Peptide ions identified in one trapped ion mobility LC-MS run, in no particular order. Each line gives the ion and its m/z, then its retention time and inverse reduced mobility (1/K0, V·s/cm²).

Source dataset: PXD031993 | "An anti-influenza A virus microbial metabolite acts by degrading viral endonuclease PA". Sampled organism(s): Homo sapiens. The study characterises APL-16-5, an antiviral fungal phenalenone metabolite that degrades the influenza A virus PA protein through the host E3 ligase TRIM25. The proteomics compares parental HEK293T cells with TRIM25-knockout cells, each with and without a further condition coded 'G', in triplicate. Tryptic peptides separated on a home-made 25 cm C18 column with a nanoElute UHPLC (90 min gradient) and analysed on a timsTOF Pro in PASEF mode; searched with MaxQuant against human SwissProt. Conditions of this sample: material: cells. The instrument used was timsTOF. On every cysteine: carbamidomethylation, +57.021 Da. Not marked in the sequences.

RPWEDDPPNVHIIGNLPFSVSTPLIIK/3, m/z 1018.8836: 80.1 min, 1/K0 1.057
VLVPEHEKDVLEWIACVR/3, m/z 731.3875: 70.6 min, 1/K0 0.979
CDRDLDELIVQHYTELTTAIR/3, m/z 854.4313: 73.2 min, 1/K0 1.005
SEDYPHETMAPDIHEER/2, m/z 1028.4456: 22.2 min, 1/K0 1.166
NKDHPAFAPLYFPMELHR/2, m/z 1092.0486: 58.6 min, 1/K0 1.246
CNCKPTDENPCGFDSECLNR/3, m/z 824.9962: 24.5 min, 1/K0 0.920
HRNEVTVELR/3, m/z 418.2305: 11.9 min, 1/K0 0.772
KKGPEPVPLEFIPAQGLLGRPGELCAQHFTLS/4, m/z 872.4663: 75.4 min, 1/K0 0.932
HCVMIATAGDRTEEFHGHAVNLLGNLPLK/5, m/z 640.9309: 54.0 min, 1/K0 0.954
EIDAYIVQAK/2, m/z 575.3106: 37.0 min, 1/K0 0.908
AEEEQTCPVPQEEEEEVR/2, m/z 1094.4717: 23.9 min, 1/K0 1.185
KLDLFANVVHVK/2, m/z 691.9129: 47.6 min, 1/K0 1.059
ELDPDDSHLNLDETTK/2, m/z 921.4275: 32.1 min, 1/K0 1.121
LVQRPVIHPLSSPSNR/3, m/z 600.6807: 22.4 min, 1/K0 0.945
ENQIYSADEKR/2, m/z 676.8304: 8.6 min, 1/K0 0.967
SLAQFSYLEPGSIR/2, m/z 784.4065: 61.7 min, 1/K0 1.042
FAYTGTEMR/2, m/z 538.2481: 24.8 min, 1/K0 0.888
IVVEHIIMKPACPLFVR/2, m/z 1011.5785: 55.6 min, 1/K0 1.274
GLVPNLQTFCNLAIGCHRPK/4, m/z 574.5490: 63.5 min, 1/K0 0.825
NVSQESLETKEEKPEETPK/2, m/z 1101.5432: 11.3 min, 1/K0 1.232